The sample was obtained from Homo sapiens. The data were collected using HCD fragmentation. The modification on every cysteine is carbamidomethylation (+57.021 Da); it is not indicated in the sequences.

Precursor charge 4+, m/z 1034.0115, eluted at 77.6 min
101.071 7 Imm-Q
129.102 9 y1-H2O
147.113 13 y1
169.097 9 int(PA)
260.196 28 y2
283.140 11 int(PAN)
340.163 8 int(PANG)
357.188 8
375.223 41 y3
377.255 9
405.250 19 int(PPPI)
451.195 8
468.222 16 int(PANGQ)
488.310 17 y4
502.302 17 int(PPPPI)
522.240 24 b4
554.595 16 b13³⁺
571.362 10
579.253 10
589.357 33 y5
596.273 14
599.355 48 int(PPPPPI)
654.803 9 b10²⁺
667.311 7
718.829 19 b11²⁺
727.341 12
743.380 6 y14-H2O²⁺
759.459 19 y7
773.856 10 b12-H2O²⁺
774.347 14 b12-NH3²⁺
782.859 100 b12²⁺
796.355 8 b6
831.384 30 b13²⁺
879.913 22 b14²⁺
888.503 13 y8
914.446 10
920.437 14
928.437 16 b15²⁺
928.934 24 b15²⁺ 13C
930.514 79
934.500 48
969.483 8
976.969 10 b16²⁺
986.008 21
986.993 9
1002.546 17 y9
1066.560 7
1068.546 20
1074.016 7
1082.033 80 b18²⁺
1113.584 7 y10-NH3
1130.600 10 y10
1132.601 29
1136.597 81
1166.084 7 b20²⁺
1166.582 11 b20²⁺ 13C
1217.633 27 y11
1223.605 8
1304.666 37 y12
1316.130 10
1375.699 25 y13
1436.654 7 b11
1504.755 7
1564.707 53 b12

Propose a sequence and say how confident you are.
HQQQHHQQQQQQPPPPPIPANGQQASSQNEGLTIDLK
Confidence in the match: very high, 99%
Could also be: none

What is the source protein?
Non-POU domain-containing octamer-binding protein (NONO, Q15233), residues 24 to 60.

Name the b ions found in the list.
b4, b6, b10, b11, b12, b13, b14, b15, b16, b18 and b20.

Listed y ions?
y1, y2, y3, y4, y5, y7, y8, y9, y10, y11, y12 and y13.

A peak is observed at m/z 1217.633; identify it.
Ion y11 is the peak at m/z 1217.633: the last 11 residues (SQNEGLTIDLK), charge 1+.